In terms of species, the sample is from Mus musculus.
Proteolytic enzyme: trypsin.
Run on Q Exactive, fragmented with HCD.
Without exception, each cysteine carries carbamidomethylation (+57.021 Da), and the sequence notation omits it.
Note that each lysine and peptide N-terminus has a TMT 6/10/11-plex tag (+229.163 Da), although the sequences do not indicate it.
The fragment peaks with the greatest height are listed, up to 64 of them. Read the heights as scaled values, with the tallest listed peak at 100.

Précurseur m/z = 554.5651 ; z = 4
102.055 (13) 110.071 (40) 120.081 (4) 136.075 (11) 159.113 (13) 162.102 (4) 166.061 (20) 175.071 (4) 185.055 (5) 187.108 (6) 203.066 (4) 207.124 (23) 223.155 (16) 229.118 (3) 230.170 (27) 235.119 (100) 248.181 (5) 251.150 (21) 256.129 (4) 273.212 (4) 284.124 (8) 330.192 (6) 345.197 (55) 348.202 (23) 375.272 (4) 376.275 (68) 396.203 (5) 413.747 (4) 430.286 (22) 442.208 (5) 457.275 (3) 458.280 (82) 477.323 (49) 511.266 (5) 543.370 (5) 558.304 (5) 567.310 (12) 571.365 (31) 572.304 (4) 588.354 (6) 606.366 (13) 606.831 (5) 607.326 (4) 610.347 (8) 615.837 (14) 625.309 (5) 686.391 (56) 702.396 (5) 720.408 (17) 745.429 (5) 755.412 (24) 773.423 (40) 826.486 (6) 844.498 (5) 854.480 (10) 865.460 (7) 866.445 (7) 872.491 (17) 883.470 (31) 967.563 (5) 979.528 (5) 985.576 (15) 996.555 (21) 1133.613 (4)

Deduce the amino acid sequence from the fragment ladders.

The precursor's neutral mass is 2214.231 Da, given m/z 554.5651 and charge 4+.

y-ion ladder, read starting at the C-terminus, from H2O plus a proton (19.018):
y1 376.275: +357.257 = K(+229.16)
y2 477.323: +101.048 = T
y3 606.366: +129.043 = E
y4 720.408: +114.042 = N
y5 883.470: +163.062 = Y
y6 996.555: +113.085 = L/I
y7 1133.613: +137.058 = H
Beyond the last y ion, up to the whole peptide (MH+): 1081.63 = a stretch that the mass alone does not identify

b ions, from the N-terminus, starting at a proton (1.007):
b1 345.197: +344.190 = D with the terminal +229.16
b2 458.280: +113.083 = L/I
b3 571.365: +113.085 = L/I
b4 686.391: +115.026 = D
b5 773.423: +87.032 = S
b6 872.491: +99.068 = V
b7 985.576: +113.085 = L/I

From b 985.576, y 1133.613 and the neutral mass: 97.06 = P

The peptide in the match is DLLDSVLPHLYNETK, at 2214.230 Da by calculation. The masses do not tell L from I, so that choice is not read from the ladders.

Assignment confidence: confident, 99%
Peaks accounted for: 102.055 (Imm-E) | 110.071 (Imm-H) | 136.075 (Imm-Y) | 159.113 (internal SV-CO) | 175.071 (internal DS-CO) | 185.055 (internal DS-H2O) | 187.108 (internal SV) | 203.066 (internal DS) | 207.124 (internal PH-CO) | 223.155 (internal HL-CO) | 229.118 (internal LD) | 230.170 (tag ion) | 235.119 (internal PH) | 251.150 (internal HL) | 345.197 (b1) | 348.202 (internal LPH) | 376.275 (y1) | 430.286 (a2) | 458.280 (b2) | 477.323 (y2) | 511.266 (internal PHLY) | 543.370 (a3) | 558.304 (y7-H2O++) | 567.310 (y7++) | 571.365 (b3) | 588.354 (y3-H2O) | 606.366 (y3) | 606.831 (y8-H2O++) | 607.326 (y8-NH3++) | 610.347 (b9++) | 615.837 (y8++) | 625.309 (internal PHLYN) | 686.391 (b4) | 702.396 (y4-H2O) | 720.408 (y4) | 745.429 (a5) | 755.412 (b5-H2O) | 773.423 (b5) | 844.498 (a6) | 854.480 (b6-H2O) | 865.460 (y5-H2O) | 866.445 (y5-NH3) | 872.491 (b6) | 883.470 (y5) | 967.563 (b7-H2O) | 979.528 (y6-NH3) | 985.576 (b7) | 996.555 (y6) | 1133.613 (y7)